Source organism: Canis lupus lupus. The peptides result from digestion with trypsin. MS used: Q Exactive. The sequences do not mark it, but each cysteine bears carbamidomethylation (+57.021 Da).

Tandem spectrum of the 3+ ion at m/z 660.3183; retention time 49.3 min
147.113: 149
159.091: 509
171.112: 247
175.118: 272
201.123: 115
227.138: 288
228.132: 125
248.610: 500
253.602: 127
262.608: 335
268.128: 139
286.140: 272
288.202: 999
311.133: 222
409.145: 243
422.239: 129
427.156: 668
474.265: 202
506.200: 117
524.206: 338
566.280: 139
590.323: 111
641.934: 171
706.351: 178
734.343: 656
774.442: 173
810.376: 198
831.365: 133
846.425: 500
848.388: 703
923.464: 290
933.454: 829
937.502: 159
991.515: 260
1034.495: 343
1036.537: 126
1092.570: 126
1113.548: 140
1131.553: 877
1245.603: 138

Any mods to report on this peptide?
No, nothing to report.

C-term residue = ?
Arginine (R).

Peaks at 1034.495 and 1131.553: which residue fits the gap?
That is a gap of 97.058, so it matches proline (P) (residue mass 97.053).

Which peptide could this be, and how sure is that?
HSDSPPLNPTSWWADLR
Est. probability: 99%
Next best: none

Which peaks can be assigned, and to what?
159.091 is imm(W); 175.118 is y1; 228.132 is int(LN); 253.602 is b5-H2O(2+); 262.608 is b5(2+); 268.128 is int(PTS-H2O); 286.140 is int(PTS); 288.202 is y2; 311.133 is b6(2+); 409.145 is b4-H2O; 422.239 is int(PPLN); 427.156 is b4; 474.265 is y4; 506.200 is b5-H2O; 524.206 is b5; 566.280 is y9(2+); 706.351 is a7; 734.343 is b7; 831.365 is b8-NH3; 846.425 is y6; 848.388 is b8; 933.454 is y7; 1034.495 is y8; 1113.548 is y9-H2O; 1131.553 is y9; 1245.603 is y10

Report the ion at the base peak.
The peak at m/z 288.202 is the ion y2, which here means the last 2 residues (LR), charge 1+.